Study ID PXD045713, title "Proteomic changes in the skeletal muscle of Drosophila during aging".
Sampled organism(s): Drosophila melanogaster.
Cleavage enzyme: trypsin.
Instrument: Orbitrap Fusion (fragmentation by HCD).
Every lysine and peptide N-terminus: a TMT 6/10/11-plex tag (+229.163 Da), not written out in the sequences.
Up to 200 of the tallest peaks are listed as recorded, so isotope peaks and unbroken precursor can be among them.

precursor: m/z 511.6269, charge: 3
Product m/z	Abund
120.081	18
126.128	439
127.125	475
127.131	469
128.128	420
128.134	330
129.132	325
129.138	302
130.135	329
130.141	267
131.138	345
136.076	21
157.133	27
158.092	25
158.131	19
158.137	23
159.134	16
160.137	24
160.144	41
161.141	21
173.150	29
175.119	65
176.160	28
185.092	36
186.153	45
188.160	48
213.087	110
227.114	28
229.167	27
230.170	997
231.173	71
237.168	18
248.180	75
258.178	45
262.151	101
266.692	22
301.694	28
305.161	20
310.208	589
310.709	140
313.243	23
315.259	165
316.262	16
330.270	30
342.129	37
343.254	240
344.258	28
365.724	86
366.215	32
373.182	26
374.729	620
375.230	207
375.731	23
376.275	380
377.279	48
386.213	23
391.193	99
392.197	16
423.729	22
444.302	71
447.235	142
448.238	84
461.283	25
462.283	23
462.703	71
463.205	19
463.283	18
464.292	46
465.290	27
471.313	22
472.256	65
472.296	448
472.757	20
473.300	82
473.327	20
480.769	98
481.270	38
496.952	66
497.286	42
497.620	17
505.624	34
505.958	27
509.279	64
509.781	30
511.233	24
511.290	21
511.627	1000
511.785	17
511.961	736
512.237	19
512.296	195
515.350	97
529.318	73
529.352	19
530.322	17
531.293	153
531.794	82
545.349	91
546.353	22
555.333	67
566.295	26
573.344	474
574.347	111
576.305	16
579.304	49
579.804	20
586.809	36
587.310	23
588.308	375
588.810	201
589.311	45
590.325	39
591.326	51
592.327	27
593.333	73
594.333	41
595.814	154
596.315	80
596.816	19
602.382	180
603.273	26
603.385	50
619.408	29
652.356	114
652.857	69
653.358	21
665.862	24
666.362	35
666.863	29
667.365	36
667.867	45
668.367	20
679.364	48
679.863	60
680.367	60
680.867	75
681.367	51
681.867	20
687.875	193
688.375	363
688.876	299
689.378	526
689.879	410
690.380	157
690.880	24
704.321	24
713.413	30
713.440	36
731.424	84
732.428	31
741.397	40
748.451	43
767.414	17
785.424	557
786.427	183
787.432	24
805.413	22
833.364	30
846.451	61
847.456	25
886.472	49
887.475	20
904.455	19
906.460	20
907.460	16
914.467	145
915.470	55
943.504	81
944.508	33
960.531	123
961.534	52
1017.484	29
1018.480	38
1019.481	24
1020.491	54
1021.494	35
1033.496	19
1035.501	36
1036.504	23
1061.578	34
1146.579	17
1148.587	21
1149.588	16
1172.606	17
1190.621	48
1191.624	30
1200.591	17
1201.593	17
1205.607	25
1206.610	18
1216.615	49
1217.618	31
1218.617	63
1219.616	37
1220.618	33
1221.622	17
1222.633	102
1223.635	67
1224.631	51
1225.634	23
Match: IETPDESRK
Certainty: very high, 99%
Modified residues: only the fixed ones; Chemical formula: C60[13C]8H115N15[15N]2O22; Precursor mass error: -1.5 ppm; Matched intensity: 68%; Measured neutral mass: 1531.859 Da; Order not fixed by the main ion series: P4-D5
Assignments: {"376.275": "y1", "266.692": "y2++", "619.408": "y3", "310.208": "y3++", "748.451": "y4", "374.729": "y4++", "960.531": "y6", "480.769": "y6++", "1061.578": "y7", "531.293": "y7++", "1190.621": "y8", "595.814": "y8++", "343.254": "b1", "472.296": "b2", "573.344": "b3", "785.424": "b5", "914.467": "b6", "579.304": "b8++", "515.350": "y2-NH3", "258.178": "y2-NH3++", "602.382": "y3-NH3", "301.694": "y3-NH3++", "731.424": "y4-NH3", "365.724": "y4-H2O++", "366.215": "y4-NH3++", "846.451": "y5-NH3", "423.729": "y5-NH3++", "943.504": "y6-NH3", "472.256": "y6-NH3++", "1172.606": "y8-H2O", "586.809": "y8-H2O++", "555.333": "b3-H2O", "767.414": "b5-H2O", "315.259": "a1", "444.302": "a2", "545.349": "a3", "886.472": "a6", "505.624": "precursor-H2O+++", "511.627": "precursor+++", "185.092": "internal PD-CO", "213.087": "internal PD", "342.129": "internal PDE", "373.182": "internal ESR", "230.170": "cleaved tag", "126.128": "reporter", "127.125": "reporter", "127.131": "reporter", "128.128": "reporter", "128.134": "reporter", "129.132": "reporter", "129.138": "reporter", "130.135": "reporter", "130.141": "reporter", "131.138": "reporter", "231.173": "cleaved tag 13C", "310.709": "y3++ 13C", "316.262": "a1 13C", "344.258": "b1 13C", "375.230": "y4++ 13C", "375.731": "y4++ 13C2", "377.279": "y1 13C", "472.757": "y6-NH3++ 13C", "473.300": "b2 13C", "481.270": "y6++ 13C", "505.958": "precursor-H2O+++ 13C", "511.961": "precursor+++ 13C", "512.296": "precursor+++ 13C2", "531.794": "y7++ 13C", "546.353": "a3 13C", "574.347": "b3 13C", "579.804": "b8++ 13C", "587.310": "y8-H2O++ 13C", "596.315": "y8++ 13C", "596.816": "y8++ 13C2", "603.385": "y3-NH3 13C", "732.428": "y4-NH3 13C", "786.427": "b5 13C", "787.432": "b5 13C2", "847.456": "y5-NH3 13C", "887.475": "a6 13C", "915.470": "b6 13C", "944.508": "y6-NH3 13C", "961.534": "y6 13C", "1191.624": "y8 13C"}